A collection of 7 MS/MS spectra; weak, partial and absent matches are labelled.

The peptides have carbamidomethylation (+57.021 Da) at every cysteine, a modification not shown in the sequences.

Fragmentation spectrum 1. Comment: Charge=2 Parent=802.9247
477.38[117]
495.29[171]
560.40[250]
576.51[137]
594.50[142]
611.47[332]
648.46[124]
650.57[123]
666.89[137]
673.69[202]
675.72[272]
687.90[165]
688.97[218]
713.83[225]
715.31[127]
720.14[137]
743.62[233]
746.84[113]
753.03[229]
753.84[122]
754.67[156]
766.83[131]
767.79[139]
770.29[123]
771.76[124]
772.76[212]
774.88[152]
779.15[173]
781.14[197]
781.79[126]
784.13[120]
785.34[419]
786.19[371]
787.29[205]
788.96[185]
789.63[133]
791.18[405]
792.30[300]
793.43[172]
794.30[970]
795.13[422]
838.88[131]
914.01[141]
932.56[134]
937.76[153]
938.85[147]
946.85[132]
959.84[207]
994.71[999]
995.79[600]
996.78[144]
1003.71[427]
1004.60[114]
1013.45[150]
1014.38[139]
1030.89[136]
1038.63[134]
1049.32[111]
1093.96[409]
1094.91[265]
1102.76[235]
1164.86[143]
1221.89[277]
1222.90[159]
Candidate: TPANGAVGTYLGLSGAR (confident, 98%)
Error: +1.9 ppm
Intensity explained: 38%
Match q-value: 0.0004
Measured neutral mass: 1603.835 Da
Interpreted peaks: 560.40 [y6], 594.50 [b7-17], 611.47 [b7], 650.57 [b8-18], 673.69 [y7], 794.30 [prec-18^2+], 932.56 [b10], 937.76 [y9], 994.71 [y10], 995.79 [y10 13C], 1093.96 [y11], 1094.91 [y11 13C], 1102.76 [b12], 1164.86 [y12], 1221.89 [y13], 1222.90 [y13 13C]

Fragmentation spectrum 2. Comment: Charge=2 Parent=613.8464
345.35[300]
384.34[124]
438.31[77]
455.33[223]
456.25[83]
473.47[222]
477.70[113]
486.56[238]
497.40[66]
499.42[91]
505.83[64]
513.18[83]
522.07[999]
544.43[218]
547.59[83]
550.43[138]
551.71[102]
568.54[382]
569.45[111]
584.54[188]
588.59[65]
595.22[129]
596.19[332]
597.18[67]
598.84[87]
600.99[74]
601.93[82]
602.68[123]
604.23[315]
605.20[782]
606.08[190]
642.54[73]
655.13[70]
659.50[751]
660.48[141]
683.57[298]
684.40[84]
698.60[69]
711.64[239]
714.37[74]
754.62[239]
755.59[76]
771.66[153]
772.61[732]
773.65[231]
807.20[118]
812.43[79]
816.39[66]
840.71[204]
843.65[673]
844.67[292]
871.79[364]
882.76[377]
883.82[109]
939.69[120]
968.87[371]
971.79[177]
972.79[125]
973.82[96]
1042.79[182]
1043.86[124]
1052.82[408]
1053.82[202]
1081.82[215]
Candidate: AIAQALDAQGIR (confident, 99%)
Error: +0.3 ppm
Intensity explained: 65%
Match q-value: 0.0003
Measured neutral mass: 1225.678 Da
Interpreted peaks: 345.35 [y3], 384.34 [b4], 438.31 [b5-17], 473.47 [y4], 486.56 [y9^2+], 522.07 [y10^2+], 544.43 [y5], 550.43 [b6-18], 568.54 [b6], 569.45 [b6 13C], 605.20 [prec-18^2+], 642.54 [y6-17], 659.50 [y6], 660.48 [y6 13C], 683.57 [b7], 684.40 [b7 13C], 754.62 [b8], 772.61 [y7], 773.65 [y7 13C], 843.65 [y8], 844.67 [y8 13C], 882.76 [b9], 883.82 [b9 13C], 939.69 [b10], 971.79 [y9], 972.79 [y9 13C], 1042.79 [y10], 1043.86 [y10 13C], 1052.82 [b11], 1053.82 [b11 13C]

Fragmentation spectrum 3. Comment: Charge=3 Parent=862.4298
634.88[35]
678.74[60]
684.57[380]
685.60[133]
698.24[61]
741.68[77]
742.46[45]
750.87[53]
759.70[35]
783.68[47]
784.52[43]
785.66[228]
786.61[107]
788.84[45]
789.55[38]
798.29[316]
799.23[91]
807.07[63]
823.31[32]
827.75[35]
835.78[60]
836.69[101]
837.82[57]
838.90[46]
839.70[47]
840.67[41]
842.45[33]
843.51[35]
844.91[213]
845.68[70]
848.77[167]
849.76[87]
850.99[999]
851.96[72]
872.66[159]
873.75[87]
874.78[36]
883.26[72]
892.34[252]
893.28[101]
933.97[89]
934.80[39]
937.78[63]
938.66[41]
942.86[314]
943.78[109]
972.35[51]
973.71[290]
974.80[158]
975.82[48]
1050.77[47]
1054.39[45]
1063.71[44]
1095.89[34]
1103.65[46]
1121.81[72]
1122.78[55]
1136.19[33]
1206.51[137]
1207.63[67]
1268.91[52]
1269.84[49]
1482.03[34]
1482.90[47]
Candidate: SPLYGTSADGTAFSGSLTSTPLEGLR (fairly confident, 90%)
Error: +0.7 ppm
Intensity explained: 44%
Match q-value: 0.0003
Protein match: Jacalin-type lectin domain-containing protein (SELMODRAFT_411518, D8RI71)
Species: Selaginella moellendorffii
Measured neutral mass: 2584.268 Da
Interpreted peaks: 684.57 [y6], 685.60 [y6 13C], 785.66 [y7], 786.61 [y7 13C], 798.29 [b17-18^2+], 807.07 [b17^2+], 848.77 [b18-18^2+], 872.66 [y8], 873.75 [y8 13C], 892.34 [b19-18^2+], 942.86 [b20-18^2+], 973.71 [y9], 974.80 [y9 13C], 1050.77 [b11], 1103.65 [b12-18], 1206.51 [b25^2+]

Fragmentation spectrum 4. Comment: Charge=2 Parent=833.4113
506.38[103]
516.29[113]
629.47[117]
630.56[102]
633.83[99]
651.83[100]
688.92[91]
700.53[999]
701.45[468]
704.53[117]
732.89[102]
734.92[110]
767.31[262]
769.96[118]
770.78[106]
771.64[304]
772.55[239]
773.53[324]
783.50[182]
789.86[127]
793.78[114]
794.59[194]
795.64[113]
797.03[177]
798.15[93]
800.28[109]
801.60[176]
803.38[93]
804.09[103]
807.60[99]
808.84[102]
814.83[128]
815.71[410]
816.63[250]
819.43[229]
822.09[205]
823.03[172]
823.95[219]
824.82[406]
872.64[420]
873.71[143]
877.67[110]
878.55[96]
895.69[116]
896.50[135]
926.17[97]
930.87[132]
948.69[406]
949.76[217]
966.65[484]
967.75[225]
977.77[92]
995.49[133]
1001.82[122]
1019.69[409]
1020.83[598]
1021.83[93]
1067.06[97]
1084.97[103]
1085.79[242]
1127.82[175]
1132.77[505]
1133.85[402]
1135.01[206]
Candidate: TFDAVIM[+15.9949]TAPVDDVR (fairly confident, 90%)
Error: +0.0 ppm
Intensity explained: 40%
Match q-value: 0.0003
Measured neutral mass: 1664.808 Da
Interpreted peaks: 629.47 [b6-18], 700.53 [y6], 701.45 [y6 13C], 771.64 [y7], 794.59 [b7], 795.64 [b7 13C], 824.82 [prec-18^2+], 872.64 [y8], 873.71 [y8 13C], 895.69 [b8], 966.65 [b9], 967.75 [b9 13C], 1019.69 [y9], 1132.77 [y10], 1133.85 [y10 13C]

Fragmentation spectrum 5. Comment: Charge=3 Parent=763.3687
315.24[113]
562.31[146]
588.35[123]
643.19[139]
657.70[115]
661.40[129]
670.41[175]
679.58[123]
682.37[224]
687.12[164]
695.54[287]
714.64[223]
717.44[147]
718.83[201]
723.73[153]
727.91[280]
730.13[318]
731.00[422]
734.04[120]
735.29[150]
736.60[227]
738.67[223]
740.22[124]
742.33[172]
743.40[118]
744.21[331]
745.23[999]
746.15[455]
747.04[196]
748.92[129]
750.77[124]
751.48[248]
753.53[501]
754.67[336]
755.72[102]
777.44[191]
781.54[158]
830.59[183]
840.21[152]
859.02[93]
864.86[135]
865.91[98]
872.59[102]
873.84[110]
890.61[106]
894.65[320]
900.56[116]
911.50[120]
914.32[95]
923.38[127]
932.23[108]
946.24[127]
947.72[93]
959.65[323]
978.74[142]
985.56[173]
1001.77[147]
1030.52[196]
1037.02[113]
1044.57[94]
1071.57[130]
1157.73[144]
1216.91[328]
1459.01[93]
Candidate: LGVNPIM[+15.9949]MSAGELESGNAGEPAK (tentative, 50%) or LGVNPIMM[+15.9949]SAGELESGNAGEPAK (doubtful, 35%)
Same sequence; the site is what is uncertain.
Measured neutral mass: 2287.084 Da
Interpreted peaks (top candidate): 315.24 [y3], 730.13 [b14^2+], 830.59 [y9], 859.02 [b17^2+], 872.59 [b8], 894.65 [b18^2+], 914.32 [b19-18^2+], 923.38 [b19^2+], 959.65 [y10 or b9], 978.74 [b20-18^2+], 1030.52 [b10], 1071.57 [b22^2+], 1216.91 [b12]

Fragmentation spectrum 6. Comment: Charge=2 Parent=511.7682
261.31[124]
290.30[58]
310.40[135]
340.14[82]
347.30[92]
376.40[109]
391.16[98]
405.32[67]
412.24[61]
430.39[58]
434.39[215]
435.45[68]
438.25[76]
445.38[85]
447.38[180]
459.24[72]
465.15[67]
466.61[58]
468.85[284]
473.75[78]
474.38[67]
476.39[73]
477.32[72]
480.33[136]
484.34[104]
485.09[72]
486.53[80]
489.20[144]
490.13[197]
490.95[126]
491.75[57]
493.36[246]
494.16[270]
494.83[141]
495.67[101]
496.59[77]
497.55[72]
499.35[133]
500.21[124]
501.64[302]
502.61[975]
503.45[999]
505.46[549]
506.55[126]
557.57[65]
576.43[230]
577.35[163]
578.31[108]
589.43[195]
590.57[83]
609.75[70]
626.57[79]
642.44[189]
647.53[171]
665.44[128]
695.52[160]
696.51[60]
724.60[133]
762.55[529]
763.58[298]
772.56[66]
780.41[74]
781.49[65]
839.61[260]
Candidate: LFDAAASTAR (confident, 99%)
Error: +2.5 ppm
Intensity explained: 38%
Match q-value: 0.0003
Measured neutral mass: 1021.522 Da
Interpreted peaks: 261.31 [b2], 347.30 [y3], 376.40 [b3], 434.39 [y4], 435.45 [y4 13C], 447.38 [b4], 502.61 [prec-18^2+], 505.46 [y5], 506.55 [y5 13C], 576.43 [y6], 589.43 [b6], 590.57 [b6 13C], 647.53 [y7], 762.55 [y8], 763.58 [y8 13C]

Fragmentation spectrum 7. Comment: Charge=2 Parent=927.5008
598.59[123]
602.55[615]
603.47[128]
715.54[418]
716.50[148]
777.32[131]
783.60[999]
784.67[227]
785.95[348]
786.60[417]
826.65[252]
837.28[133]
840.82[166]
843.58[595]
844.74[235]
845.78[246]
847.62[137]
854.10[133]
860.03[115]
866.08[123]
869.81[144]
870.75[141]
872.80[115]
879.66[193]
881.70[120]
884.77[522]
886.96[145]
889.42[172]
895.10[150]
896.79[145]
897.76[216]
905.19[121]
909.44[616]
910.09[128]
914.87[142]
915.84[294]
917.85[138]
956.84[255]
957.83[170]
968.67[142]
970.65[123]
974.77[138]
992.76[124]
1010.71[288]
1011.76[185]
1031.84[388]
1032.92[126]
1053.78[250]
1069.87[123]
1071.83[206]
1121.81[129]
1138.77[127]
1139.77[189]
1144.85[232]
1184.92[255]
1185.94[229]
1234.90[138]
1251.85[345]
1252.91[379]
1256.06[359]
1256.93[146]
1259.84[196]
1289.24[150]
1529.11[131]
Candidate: IGLPDVDLFTPPDVVEK (fairly confident, 90%)
Error: +2.6 ppm
Intensity explained: 25%
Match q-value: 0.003
Measured neutral mass: 1852.987 Da
Interpreted peaks: 783.60 [y7], 784.67 [y7 13C], 785.95 [y14^2+], 884.77 [y8], 970.65 [b9], 1031.84 [y9], 1032.92 [y9 13C], 1053.78 [b10-18], 1071.83 [b10], 1144.85 [y10], 1259.84 [y11]

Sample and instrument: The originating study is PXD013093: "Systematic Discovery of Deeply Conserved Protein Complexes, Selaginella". The sample material stems from Selaginella moellendorffii. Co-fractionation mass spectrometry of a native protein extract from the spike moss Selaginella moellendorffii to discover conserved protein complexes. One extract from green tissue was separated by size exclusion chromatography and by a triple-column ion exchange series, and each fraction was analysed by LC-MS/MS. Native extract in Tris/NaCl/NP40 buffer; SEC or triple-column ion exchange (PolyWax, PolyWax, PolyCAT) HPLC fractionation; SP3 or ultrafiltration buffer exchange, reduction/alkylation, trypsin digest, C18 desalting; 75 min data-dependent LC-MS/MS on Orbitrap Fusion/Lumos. The sample was digested using trypsin. Instrument for these spectra: Orbitrap Fusion Lumos. Fragment masses are of low resolution, good to about 0.5 m/z.